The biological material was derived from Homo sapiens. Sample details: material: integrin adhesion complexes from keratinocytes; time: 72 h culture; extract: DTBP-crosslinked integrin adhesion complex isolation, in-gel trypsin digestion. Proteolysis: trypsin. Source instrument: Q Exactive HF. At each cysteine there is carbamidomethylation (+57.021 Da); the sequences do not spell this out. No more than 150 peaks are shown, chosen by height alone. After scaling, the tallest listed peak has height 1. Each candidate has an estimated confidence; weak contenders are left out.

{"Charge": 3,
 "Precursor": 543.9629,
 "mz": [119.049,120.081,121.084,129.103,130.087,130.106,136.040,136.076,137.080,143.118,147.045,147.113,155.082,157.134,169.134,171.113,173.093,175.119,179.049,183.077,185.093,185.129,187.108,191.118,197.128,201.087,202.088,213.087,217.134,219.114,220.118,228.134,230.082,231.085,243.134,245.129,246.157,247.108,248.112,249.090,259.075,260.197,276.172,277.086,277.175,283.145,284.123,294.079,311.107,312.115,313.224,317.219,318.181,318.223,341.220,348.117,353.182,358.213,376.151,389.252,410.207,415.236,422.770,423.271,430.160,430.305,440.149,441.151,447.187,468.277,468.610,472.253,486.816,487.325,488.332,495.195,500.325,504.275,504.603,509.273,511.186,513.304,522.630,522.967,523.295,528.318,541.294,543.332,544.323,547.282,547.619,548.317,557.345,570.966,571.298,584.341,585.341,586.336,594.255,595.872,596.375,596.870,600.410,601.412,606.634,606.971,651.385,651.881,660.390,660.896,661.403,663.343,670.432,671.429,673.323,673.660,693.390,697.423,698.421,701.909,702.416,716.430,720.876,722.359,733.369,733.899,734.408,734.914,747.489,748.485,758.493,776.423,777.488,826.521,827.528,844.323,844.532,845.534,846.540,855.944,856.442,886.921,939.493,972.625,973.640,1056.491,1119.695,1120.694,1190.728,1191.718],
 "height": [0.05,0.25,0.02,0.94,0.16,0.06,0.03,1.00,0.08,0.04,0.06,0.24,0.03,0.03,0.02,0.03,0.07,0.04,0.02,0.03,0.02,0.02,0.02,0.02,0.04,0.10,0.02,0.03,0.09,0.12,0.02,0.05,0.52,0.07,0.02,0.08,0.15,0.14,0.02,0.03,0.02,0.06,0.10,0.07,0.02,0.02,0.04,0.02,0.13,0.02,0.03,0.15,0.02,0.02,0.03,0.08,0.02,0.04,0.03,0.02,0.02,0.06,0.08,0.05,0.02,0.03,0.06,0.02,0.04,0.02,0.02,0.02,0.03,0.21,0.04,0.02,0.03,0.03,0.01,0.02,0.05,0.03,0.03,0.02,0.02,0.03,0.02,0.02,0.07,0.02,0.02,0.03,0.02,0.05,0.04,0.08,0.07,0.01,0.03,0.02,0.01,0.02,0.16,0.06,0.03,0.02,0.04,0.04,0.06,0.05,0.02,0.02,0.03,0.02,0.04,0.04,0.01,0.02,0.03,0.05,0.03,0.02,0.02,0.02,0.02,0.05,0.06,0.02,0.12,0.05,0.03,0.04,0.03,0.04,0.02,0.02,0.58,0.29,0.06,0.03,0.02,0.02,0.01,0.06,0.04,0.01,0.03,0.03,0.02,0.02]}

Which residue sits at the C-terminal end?
Lysine (K).

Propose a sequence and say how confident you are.
#1 YM(+15.99)EAFKPFLGIGLK: 0.99

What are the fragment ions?
immonium F (120.081); immonium F M+1 (121.084); y1-H2O+ (129.103); y1-NH3+ (130.087); y1-H2O+ M+1 (130.106); immonium Y (136.076); immonium Y M+1 (137.080); internal LG-CO (143.118); y1+ (147.113); internal LG (171.113); internal EA-CO (173.093); internal EA-H2O (183.077); internal AF-CO (191.118); internal EA (201.087); internal PF-CO (217.134); internal AF (219.114); internal AF M+1 (220.118); internal GIG (228.134); internal PF (245.129); b2-CH4SO+ (247.108); b2-CH4SO+ M+1 (248.112); internal M(+15.99)E-CO (249.090); internal M(+15.99)E-H2O (259.075); y2+ (260.197); internal FK (276.172); internal M(+15.99)E (277.086); internal FK M+1 (277.175); b2+ (311.107); y3+ (317.219); internal FLG (318.181); y3+ M+1 (318.223); internal LGIG (341.220); internal PFL (358.213); b3-CH4SO+ (376.151); internal PFLG (415.236); y8++ (422.770); y8++ M+1 (423.271); y4+ (430.305); b3+ (440.149); b3+ M+1 (441.151); b4-CH4SO+ (447.187); y9++ (486.816); y5+ (487.325); y5+ M+1 (488.332); internal M(+15.99)EAF (495.195); b4+ (511.186); precursor-CH4SO+++ (522.630); precursor-CH4SO+++ M+1 (522.967); internal PFLGI (528.318); internal PFLGIG (585.341); b5-CH4SO+ (594.255); y11++ (595.872); y11++ M+1 (596.375); y6+ (600.410); y6+ M+1 (601.412); y12-H2O++ (651.385); y12-H2O++ M+1 (651.881); y12++ (660.390); y12++ M+1 (660.896); y12++ M+2 (661.403); y8+ (844.532); y8+ M+1 (845.534); y8+ M+2 (846.540); y9+ (972.625); y10+ (1119.695); y10+ M+1 (1120.694); y11+ (1190.728)

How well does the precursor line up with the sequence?
Compared with the calculated m/z (543.9618), the error amounts to +2.0 ppm.

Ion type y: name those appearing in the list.
y1, y2, y3, y4, y5, y6, y8, y9, y10, y11 and y12.

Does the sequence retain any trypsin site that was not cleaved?
Zero missed sites.